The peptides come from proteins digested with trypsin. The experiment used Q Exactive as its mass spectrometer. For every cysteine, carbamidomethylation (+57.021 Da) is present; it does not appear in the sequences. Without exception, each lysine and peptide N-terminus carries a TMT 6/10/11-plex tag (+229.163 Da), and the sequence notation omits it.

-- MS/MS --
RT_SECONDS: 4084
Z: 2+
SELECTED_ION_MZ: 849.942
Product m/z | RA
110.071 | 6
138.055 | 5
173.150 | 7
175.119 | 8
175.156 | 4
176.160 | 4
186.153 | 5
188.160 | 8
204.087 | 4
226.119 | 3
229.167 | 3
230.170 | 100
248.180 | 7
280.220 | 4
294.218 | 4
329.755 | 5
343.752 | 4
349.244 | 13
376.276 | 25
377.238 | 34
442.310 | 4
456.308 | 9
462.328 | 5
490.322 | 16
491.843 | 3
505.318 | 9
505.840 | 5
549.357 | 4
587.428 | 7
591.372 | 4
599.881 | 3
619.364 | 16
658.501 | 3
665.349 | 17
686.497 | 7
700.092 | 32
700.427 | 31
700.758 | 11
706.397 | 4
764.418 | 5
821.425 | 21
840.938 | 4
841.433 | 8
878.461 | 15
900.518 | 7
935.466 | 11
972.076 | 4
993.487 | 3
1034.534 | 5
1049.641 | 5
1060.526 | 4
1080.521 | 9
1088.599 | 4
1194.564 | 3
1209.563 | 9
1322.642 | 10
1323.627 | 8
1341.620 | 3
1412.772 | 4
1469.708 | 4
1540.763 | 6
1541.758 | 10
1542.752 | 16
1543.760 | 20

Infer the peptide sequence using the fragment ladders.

For precursor m/z 849.942 and charge 2+: neutral mass 1697.869 Da.

y series, C-terminal residue first, counted from water plus a proton (19.018):
y1 376.276: +357.258 = K(+229.16)
y2 505.318: +129.042 = E
y3 665.349: +160.031 = C(+57.02)
y4 764.418: +99.069 = V
y5 878.461: +114.043 = N
y6 993.487: +115.026 = D
y7 1080.521: +87.034 = S
y8 1209.563: +129.042 = E
y9 1322.642: +113.079 = L/I
From the last y ion up to MH+: 376.23 = F with the terminal +229.16

b-ion series, N-terminus onward, starting at 1.007 (a proton):
b1 377.238: +376.231 = F with the terminal +229.16
b2 490.322: +113.084 = L/I
b3 619.364: +129.042 = E
b4 706.397: +87.033 = S
b5 821.425: +115.028 = D
b6 935.466: +114.041 = N
b7 1034.534: +99.068 = V
b8 1194.564: +160.030 = C(+57.02)
Going from the last b ion to the whole peptide (MH+ minus water): 486.30 = maybe E + K(+229.16); order not shown

The peptide in the match is FIESDNVCEK, at 1697.870 Da by calculation. The ladders do not distinguish L from I.

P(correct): 0.99
Assigned peaks: y1 (376.276) | y2 (505.318) | y3 (665.349) | y4 (764.418) | y5 (878.461) | y6 (993.487) | y7 (1080.521) | y8 (1209.563) | y9 (1322.642) | b1 (377.238) | b2 (490.322) | b3 (619.364) | b4 (706.397) | b5 (821.425) | b6 (935.466) | b7 (1034.534) | b8 (1194.564) | a1 (349.244) | a2 (462.328) | a3 (591.372) | precursor-H2O++ (840.938) | precursor-NH3++ (841.433) | cleaved tag (230.170)